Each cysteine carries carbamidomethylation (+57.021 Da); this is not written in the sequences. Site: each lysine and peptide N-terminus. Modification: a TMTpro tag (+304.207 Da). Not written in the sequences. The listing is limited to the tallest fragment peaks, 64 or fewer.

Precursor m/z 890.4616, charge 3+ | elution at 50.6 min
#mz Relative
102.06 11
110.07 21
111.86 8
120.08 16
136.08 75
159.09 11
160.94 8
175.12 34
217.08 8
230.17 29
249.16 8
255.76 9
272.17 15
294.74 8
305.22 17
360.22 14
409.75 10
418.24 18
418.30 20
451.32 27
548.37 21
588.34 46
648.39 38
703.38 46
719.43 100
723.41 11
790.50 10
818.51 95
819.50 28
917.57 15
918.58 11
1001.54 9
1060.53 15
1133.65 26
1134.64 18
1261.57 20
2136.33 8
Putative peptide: LTEAVVTDYLNSGNANDAVSGVR
Reliability: 0.90
Precursor error: +0.0 ppm | Cleavages seen: 9 of 22 | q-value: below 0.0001 | Protein: Eukaryotic translation initiation factor 4 gamma 2 (Eif4g2, Q62448) | Taxon: Mus musculus
Fragment annotation: 175.12 -> y1; 418.24 -> y4; 588.34 -> y6; 703.38 -> y7; 418.30 -> b1; 648.39 -> b3; 719.43 -> b4; 917.57 -> b6; 1133.65 -> b8; 217.08 -> int TD; 102.06 -> E immonium; 136.08 -> Y immonium; 305.22 -> tag ion

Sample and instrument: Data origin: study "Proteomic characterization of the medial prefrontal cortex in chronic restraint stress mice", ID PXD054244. The material is from Mus musculus. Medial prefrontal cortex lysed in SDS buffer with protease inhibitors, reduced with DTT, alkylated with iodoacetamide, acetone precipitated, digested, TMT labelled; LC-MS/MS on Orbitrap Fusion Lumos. The sample: material: medial prefrontal cortex. Protein cleavage by trypsin. Analysis was carried out on Orbitrap Fusion Lumos.